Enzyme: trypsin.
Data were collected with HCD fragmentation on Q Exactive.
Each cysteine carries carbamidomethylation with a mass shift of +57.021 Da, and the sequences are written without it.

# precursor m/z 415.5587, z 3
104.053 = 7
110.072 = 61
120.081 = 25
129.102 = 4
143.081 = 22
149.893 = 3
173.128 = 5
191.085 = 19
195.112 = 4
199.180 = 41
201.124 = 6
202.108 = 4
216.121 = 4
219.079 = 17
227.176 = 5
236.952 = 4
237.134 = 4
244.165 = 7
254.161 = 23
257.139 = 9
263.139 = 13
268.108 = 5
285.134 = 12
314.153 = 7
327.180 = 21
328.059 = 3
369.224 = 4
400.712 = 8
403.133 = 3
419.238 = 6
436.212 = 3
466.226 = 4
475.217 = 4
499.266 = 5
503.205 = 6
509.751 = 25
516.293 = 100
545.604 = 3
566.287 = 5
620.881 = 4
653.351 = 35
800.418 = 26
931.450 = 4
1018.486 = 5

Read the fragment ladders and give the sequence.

The precursor is at m/z 415.5587, its charge is 3+, and its neutral mass is 1243.654 Da.

We read the y series from the C-terminus, starting from water plus a proton (19.018):
y2 263.139: +244.121 = tentatively F + P, or L/I + M, order unknown
y3 419.238: +156.099 = R
y4 516.293: +97.055 = P
y5 653.351: +137.058 = H
y6 800.418: +147.067 = F
y7 931.450: +131.032 = M
y8 1018.486: +87.036 = S
Taking the last y ion from MH+ leaves 226.18 = perhaps L/I + L/I

Partial sequence: [gap 226.18]SMFHPR[gap 244.121].

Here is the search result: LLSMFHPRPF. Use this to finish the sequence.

LL weighs 226.168, for the gap of 226.18.
PF weighs 244.121, for the gap of 244.121.
Calculated mass 1243.654 Da; observed 1243.654 Da.

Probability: 99%
Interpreted peaks: 104.053 is imm M, 110.072 is imm H, 120.081 is imm F, 173.128 is int LS-CO, 191.085 is int SM-CO, 199.180 is a2, 201.124 is int LS, 219.079 is int SM, 227.176 is b2, 254.161 is int PR, 257.139 is int FH-CO, 263.139 is y2, 285.134 is int FH, 327.180 is y5++, 400.712 is y6++, 419.238 is y3, 466.226 is y7++, 499.266 is y4-NH3, 503.205 is int SMFH, 509.751 is y8++, 516.293 is y4, 566.287 is y9++, 653.351 is y5, 800.418 is y6, 931.450 is y7, 1018.486 is y8